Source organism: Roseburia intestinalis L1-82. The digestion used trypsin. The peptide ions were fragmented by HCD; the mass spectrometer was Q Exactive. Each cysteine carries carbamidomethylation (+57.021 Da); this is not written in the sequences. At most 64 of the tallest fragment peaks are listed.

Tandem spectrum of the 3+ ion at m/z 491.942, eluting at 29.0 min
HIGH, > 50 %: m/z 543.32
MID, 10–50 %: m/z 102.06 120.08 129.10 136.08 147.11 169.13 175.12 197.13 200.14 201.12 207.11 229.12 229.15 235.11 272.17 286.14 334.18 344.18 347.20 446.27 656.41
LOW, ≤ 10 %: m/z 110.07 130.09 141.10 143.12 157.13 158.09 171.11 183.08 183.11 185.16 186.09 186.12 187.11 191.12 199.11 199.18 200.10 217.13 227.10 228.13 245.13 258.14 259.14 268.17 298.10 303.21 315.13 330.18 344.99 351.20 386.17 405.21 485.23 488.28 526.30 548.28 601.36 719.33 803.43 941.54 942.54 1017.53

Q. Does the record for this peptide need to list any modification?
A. None.

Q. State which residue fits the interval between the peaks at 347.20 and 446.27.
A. Between the peaks lies a gap of 99.07, matching valine (V), for which the residue mass is 99.07.

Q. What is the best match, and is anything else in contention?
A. AYVAQGEVLPVATR
Conf.: 0.99

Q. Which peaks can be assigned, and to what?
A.
* 102.06 = Imm-E
* 136.08 = Imm-Y
* 143.12 = internal-VA-CO
* 158.09 = y1-NH3
* 169.13 = internal-PV-CO
* 171.11 = internal-VA
* 175.12 = y1
* 186.09 = internal-QG
* 197.13 = internal-PV
* 200.10 = internal-AQ
* 201.12 = internal-EV-CO
* 207.11 = a2
* 229.12 = internal-EV
* 235.11 = b2
* 259.14 = y2-NH3
* 268.17 = internal-PVA
* 272.17 = y5++
* 286.14 = internal-GEV
* 315.13 = internal-QGE
* 330.18 = y3-NH3
* 334.18 = b3
* 347.20 = y3
* 386.17 = internal-AQGE
* 405.21 = b4
* 446.27 = y4
* 526.30 = y5-NH3
* 543.32 = y5
* 656.41 = y6
* 719.33 = b7
* 941.54 = y9
* 942.54 = y9 isotope

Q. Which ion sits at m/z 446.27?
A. m/z 446.27 is due to y4, that is, the last 4 residues (VATR), charge 1+.

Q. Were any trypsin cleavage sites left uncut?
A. No.